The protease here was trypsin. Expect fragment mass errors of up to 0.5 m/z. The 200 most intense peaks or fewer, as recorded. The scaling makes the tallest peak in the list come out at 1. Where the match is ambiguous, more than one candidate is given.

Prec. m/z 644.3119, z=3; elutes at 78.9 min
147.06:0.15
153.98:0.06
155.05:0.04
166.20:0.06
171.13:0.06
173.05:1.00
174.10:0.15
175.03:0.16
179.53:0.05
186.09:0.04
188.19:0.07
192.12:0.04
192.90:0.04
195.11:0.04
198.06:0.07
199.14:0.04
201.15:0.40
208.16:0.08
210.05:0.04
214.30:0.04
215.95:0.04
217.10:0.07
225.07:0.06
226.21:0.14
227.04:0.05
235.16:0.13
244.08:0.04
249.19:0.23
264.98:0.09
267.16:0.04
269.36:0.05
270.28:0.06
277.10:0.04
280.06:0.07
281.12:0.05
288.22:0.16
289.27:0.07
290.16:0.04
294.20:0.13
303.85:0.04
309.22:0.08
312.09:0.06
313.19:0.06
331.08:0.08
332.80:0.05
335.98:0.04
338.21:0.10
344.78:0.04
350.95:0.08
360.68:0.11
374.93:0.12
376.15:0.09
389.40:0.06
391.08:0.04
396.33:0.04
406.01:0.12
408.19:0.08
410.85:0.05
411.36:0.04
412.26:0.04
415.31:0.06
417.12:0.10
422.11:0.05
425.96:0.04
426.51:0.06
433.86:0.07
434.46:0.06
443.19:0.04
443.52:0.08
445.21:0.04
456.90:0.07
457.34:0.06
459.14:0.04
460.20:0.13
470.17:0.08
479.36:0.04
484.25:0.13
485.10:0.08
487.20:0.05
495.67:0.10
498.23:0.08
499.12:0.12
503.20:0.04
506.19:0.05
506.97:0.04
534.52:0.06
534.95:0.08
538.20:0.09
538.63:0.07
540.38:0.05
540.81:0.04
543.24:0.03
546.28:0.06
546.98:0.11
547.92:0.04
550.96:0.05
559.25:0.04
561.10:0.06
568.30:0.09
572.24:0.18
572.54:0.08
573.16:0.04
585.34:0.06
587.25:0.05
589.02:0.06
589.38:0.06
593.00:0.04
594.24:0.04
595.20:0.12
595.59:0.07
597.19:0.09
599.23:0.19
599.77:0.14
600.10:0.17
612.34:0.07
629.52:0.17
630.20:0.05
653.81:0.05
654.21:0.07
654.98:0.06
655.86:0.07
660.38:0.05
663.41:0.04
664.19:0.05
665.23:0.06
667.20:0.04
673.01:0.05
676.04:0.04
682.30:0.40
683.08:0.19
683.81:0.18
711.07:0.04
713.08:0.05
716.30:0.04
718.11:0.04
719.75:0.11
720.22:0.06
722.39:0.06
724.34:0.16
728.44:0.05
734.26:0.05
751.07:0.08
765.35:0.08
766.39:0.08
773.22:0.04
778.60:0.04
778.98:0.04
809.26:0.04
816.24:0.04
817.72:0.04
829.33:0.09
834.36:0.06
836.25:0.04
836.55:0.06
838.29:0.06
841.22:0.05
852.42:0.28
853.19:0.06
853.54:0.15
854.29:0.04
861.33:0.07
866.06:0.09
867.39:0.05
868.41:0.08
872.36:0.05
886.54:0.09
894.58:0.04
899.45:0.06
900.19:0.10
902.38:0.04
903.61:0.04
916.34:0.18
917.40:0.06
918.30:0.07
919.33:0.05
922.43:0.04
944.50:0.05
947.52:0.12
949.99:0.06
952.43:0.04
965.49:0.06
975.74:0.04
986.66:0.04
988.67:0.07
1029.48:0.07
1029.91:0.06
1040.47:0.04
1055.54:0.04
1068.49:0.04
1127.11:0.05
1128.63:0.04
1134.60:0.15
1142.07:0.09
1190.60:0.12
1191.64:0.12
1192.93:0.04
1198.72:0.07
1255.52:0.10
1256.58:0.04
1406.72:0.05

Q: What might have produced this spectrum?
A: SLSSSSQGPALSM[Oxidation]SGSLYR [0.99]

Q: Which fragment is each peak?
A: a2+ (173.05), b2+ (201.15), y6+ (682.30), y11++ (599.23), y8+ (916.34), y1+ (175.03), b3+ (288.22), y3++ (226.21), y5+ (595.20), y2+ (338.21), y7+ (829.33), y4+ (538.20), y17++ (866.06), y9+ (1029.48), y8+ M+1 (917.40), b8+ (734.26), b10+ (902.38)

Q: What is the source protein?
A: Keratin, type I cytoskeletal 20 (Krt20, Q9D312), residues 11 to 29.